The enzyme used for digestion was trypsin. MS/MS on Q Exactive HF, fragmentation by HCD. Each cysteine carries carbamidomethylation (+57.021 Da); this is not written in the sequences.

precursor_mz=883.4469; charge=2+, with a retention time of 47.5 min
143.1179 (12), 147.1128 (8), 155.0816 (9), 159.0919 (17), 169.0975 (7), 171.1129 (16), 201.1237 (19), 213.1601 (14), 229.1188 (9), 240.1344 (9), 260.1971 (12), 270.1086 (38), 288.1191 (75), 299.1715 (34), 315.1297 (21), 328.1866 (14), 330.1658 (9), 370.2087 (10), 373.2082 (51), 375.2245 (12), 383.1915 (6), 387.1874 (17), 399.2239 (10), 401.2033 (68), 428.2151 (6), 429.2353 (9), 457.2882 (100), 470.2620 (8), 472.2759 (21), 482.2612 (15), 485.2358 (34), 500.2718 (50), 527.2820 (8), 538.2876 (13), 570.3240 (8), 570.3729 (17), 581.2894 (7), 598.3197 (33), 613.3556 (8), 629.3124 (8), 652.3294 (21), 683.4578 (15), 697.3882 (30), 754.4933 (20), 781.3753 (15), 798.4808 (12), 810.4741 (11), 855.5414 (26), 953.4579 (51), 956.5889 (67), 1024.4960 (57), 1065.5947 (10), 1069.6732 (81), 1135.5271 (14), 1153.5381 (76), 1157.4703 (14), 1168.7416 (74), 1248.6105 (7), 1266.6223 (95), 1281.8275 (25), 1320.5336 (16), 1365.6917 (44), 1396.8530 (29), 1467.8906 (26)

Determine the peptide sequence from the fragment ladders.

The precursor is at m/z 883.4469, its charge is 2+, and its neutral mass is 1764.879 Da.

For the y series, read from the C-terminus and start from water plus a proton (19.018):
y1 147.1128: +128.0950 = K
y2 260.1971: +113.0843 = L/I
y3 375.2245: +115.0274 = D
y4 538.2876: +163.0631 = Y
y5 652.3294: +114.0418 = N
y6 781.3753: +129.0459 = E
y8 953.4579: +172.0826 = a gap that fits A + T (order open)
y9 1024.4960: +71.0381 = A
y10 1153.5381: +129.0421 = E
y11 1266.6223: +113.0842 = L/I
y12 1365.6917: +99.0694 = V
From the final y ion to the whole peptide (MH+): 400.19 = a stretch that the mass alone does not identify

b series read N-terminus first; origin at a proton (1.007):
b 288.1191: +287.1118 = a gap that fits T + W (order open)
b 401.2033: +113.0842 = L/I
b 500.2718: +99.0685 = V
b 613.3556: +113.0838 = L/I

Together the steps give [gap 287.1118]LVLEA[gap 172.0826]ENYDLK, with each open stretch written as its mass. L stands for leucine or isoleucine, which have the same mass.

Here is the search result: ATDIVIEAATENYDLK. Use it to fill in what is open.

287.1118: ATD, 287.112 by calculation
172.0826: AT, 172.085 by calculation
Calculated mass 1764.878 Da; observed 1764.879 Da.

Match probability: 0.99
Matched peaks:
- 147.1128: y_1
- 260.1971: y_2
- 375.2245: y_3
- 538.2876: y_4
- 652.3294: y_5
- 781.3753: y_6
- 953.4579: y_8
- 1024.4960: y_9
- 1153.5381: y_10
- 1266.6223: y_11
- 1365.6917: y_12
- 288.1191: b_3
- 401.2033: b_4
- 500.2718: b_5
- 613.3556: b_6
- 1135.5271: y_10-H2O
- 1248.6105: y_11-H2O
- 155.0816: b_2-H2O
- 270.1086: b_3-H2O
- 383.1915: b_4-H2O
- 482.2612: b_5-H2O
- 373.2082: a_4
- 472.2759: a_5
- 201.1237: internal DI-CO
- 213.1601: internal IV
- 229.1188: internal DI
- 328.1866: internal DIV
- 330.1658: internal TDI
- 429.2353: internal TDIV